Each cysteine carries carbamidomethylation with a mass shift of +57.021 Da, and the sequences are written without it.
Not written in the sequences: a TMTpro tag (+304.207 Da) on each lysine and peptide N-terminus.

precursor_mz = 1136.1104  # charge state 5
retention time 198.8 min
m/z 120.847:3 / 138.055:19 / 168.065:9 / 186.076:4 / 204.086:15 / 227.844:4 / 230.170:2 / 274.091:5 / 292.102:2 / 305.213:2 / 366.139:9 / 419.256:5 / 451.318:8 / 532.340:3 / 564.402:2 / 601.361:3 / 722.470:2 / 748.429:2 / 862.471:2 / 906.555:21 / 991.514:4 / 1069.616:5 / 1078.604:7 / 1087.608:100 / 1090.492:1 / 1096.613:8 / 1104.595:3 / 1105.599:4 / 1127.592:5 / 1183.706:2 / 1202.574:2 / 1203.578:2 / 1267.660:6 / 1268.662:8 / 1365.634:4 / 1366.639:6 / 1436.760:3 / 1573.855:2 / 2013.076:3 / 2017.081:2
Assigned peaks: none made
Ranking: unknown
Neutral mass: 5675.516 Da

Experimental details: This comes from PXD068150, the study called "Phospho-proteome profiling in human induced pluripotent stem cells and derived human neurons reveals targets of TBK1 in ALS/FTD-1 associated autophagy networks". Species sampled: Homo sapiens. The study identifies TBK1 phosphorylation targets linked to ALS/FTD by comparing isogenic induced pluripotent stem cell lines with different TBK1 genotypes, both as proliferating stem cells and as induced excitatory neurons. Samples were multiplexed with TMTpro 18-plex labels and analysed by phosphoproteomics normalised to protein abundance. Recorded for this sample: method: TMTpro 18-plex, Orbitrap HCD MS2. The proteins were cleaved with trypsin. Dissociation method: HCD.